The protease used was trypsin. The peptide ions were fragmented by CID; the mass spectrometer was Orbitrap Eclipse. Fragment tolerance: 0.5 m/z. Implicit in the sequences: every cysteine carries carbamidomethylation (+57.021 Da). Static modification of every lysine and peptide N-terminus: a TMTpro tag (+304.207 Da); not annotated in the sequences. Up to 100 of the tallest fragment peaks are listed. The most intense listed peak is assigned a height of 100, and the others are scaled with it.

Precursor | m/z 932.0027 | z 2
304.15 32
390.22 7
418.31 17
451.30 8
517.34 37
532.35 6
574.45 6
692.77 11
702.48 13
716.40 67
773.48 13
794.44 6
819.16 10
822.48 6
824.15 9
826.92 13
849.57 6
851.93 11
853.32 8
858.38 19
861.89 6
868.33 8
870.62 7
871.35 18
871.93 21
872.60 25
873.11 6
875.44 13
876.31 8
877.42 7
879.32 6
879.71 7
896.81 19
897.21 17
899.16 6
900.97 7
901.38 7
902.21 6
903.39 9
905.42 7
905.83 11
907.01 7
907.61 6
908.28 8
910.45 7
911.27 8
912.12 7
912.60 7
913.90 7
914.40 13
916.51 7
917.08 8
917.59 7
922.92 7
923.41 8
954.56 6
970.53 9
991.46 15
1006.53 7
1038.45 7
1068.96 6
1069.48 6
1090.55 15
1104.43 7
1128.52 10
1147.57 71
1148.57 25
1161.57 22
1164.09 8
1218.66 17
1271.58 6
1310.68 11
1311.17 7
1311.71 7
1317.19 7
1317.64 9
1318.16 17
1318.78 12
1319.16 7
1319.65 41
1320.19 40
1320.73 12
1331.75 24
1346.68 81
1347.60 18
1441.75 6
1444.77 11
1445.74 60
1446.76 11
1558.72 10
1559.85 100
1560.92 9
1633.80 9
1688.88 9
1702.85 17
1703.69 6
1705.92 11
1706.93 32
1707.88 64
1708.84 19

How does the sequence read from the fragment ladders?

Charge 2+ and m/z 932.0027 put the neutral mass of the precursor at 1861.991 Da.

y series | from C-terminus | start H2O + H+ (19.018):
y2 304.15: +285.13 = maybe E + R, or V + W; order not shown
y4 532.35: +228.20 = maybe D + L/I, or E + V, or M + P, or N + N; order not shown
y6 716.40: +184.05 = maybe A + L/I, or P + S; order not shown
y8 991.46: +275.06 = maybe C(+57.02) + D, or F + Q, or M(+15.99) + Q; order not shown
y9 1090.55: +99.09 = V
y10 1161.57: +71.02 = A
y12 1346.68: +185.11 = maybe A + N, or G + Q; order not shown
y13 1445.74: +99.06 = V
Final y -> MH+: 417.26 = L/I with the terminal +304.21

b series, read from the N-terminus, beginning at a proton (1.007):
b1 418.31: +417.30 = L/I with the terminal +304.21
b2 517.34: +99.03 = V
b3 574.45: +57.11 = G
b4 702.48: +128.03 = Q
b5 773.48: +71.00 = A
b6 872.60: +99.12 = V
b8 1147.57: +274.97 = maybe C(+57.02) + D, or F + Q, or M(+15.99) + Q; order not shown
b9 1218.66: +71.09 = A
b10 1331.75: +113.09 = L/I
b11 1444.77: +113.02 = L/I
b12 1559.85: +115.08 = D
b13 1688.88: +129.03 = E
Gap from the last b ion to MH+ - H2O: 156.11 = R

Combined: LVGQAV<gap 274.97>ALLDER. These steps give only the mass of each gap. Leu and Ile weigh the same, so both are written L.

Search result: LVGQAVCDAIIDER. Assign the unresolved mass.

Gap 274.97 -> C[Carbamidomethyl]D (275.058)
Total: 1861.989 Da calculated, 1861.991 Da from the precursor.

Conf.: 99%
Peaks accounted for:
y2: 304.15
a1: 390.22
b1: 418.31
b2: 517.34
y4: 532.35
b3: 574.45
b4: 702.48
y6: 716.40
b5: 773.48
b6: 872.60
y8: 991.46
y9: 1090.55
b8: 1147.57
b8 isotope: 1148.57
y10: 1161.57
b9: 1218.66
y11-H2O: 1271.58
b10: 1331.75
y12: 1346.68
y12 isotope: 1347.60
b11: 1444.77
y13: 1445.74
y13 isotope: 1446.76
b12: 1559.85
b12 isotope: 1560.92
b13: 1688.88